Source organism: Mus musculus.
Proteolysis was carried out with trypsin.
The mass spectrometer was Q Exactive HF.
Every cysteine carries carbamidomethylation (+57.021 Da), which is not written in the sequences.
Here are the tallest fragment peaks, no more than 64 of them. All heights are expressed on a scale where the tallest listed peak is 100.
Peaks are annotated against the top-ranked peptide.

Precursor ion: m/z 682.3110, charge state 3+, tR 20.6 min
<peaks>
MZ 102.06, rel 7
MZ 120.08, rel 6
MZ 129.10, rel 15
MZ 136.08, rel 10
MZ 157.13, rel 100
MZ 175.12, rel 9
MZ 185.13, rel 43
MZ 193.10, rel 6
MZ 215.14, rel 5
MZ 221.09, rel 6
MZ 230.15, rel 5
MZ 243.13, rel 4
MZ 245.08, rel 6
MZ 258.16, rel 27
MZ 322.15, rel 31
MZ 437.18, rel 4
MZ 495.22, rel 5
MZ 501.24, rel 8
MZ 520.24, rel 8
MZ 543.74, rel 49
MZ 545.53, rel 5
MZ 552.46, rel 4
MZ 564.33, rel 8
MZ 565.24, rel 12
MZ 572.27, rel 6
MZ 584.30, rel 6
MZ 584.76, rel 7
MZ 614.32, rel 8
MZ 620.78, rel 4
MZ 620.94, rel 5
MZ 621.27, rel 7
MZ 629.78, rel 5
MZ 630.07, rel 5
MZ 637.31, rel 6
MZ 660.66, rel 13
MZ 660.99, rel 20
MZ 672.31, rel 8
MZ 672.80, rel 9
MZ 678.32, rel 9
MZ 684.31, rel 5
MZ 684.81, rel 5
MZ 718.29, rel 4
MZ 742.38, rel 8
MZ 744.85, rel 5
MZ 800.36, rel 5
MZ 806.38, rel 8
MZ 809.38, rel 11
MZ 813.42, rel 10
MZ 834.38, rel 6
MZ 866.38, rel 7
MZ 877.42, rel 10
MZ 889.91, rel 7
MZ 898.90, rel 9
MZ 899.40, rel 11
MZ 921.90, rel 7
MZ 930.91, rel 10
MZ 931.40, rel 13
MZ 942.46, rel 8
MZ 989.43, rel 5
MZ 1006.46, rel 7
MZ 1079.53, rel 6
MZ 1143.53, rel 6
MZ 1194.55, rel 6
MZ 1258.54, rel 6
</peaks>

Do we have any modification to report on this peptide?
Yes. Modification entry: deamidation on N8 and oxidation on M16.

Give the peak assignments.
a2 157.13 | b2 185.13 | y2 322.15 | y2-CH4SO 258.16 | y15^2+ iso1 931.40 | y4 565.24 | y15-CH4SO^2+ iso1 899.40 | y7-CH4SO 813.42 | y7 877.42 | y15^2+ 930.91 | y5 678.32 | y1 175.12 | y15-CH4SO^2+ 898.90 | y5-CH4SO 614.32 | y4-CH4SO 501.24 | y6-CH4SO 742.38 | y8-CH4SO 942.46 | y6 806.38 | b9^2+ 520.24 | y10-NH3^2+ 621.27 | b10^2+ 584.76 | y14^2+ 866.38 | y15-H2O^2+ 921.90 | y8 1006.46 | immonium E 102.06 | y9^2+ 572.27 | y9-CH4SO 1079.53 | y10-CH4SO 1194.55 | y9 1143.53 | y14-CH4SO^2+ 834.38 | y10 1258.54 | int ED 245.08 | b12^2+ iso1 684.81 | y8-NH3^2+ 495.22 | y8-NH3 989.43 | b12^2+ 684.31 | int LE-CO 215.14 | int TK 230.15 | y10^2+ 629.78 | y13-NH3^2+ 800.36 | y15^3+ 620.94 | int LE 243.13 | y10-H2O^2+ 620.78 | y3 437.18

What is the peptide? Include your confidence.
ALEDETKN[Deamidated]HEAQIQDM[Oxidation]R - high